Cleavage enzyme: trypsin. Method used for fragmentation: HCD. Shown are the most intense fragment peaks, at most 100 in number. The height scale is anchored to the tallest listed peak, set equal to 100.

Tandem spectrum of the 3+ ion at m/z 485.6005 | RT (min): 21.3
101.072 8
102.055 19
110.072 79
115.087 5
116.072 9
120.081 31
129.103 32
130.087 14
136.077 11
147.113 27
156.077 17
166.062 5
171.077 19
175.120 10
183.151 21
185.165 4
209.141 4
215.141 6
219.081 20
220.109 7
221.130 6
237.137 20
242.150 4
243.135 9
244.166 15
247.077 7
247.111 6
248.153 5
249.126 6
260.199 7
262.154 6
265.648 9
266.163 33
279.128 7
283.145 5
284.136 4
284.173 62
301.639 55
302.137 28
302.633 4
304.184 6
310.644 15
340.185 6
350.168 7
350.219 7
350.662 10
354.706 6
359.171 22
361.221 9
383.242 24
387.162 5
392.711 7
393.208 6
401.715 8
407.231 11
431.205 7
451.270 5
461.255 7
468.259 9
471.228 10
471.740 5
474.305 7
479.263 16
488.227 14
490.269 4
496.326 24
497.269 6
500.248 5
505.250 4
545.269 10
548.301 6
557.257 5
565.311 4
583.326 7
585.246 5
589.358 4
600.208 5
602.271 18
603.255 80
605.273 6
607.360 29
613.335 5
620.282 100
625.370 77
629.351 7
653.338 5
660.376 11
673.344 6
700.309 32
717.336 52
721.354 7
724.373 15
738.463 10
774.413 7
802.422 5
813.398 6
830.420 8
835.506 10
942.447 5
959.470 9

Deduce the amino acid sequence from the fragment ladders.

For the precursor at m/z 485.6005 in charge state 3+, the neutral mass is 1453.780 Da.

The y ladder begins at 19.018 (water plus a proton) and is read from the C-terminus:
y1 147.113: +128.095 = K
y2 284.173: +137.060 = H
y3 383.242: +99.069 = V
y4 496.326: +113.084 = L/I
y5 625.370: +129.044 = E
y7 835.506: +210.136 = a gap that could be L/I + P
Mass difference, last y ion to MH+: 619.28 = a gap that this step does not resolve

The b ions, taken from the N-terminus, build up from a proton (1.007):
b? 505.250: +504.243 = a gap that this step does not resolve
b? 620.282: +115.032 = D
b? 717.336: +97.054 = P
b? 830.420: +113.084 = L/I
b? 959.470: +129.050 = E

From these steps alone: [504.243 Da]DPLELVHK. Leu and Ile weigh the same, so both are written L.

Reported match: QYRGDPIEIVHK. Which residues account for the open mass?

Gap 504.243 -> QYRG (504.244)
Its calculated mass is 1453.768 Da, and the precursor gives 1453.780.

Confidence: 0.99
Fragment assignments:
147.113	y1
284.173	y2
383.242	y3
496.326	y4
625.370	y5
835.506	y7
505.250	b4
620.282	b5
310.644	b5^2
717.336	b6
359.171	b6^2
830.420	b7
959.470	b8
129.103	y1-18
130.087	y1-17
266.163	y2-18
607.360	y5-18
304.184	y5-18^2
361.221	y6-17^2
431.205	b3-17
488.227	b4-17
602.271	b5-18
603.255	b5-17
301.639	b5-18^2
700.309	b6-17
350.168	b6-18^2
350.662	b6-17^2
813.398	b7-17
471.228	b8-18^2
101.072	a1
802.422	a7
209.141	int VH-28
215.141	int IE-28
237.137	int VH
243.135	int IE
350.219	int IVH
479.263	int EIVH
102.055	imm E
110.072	imm H
136.077	imm Y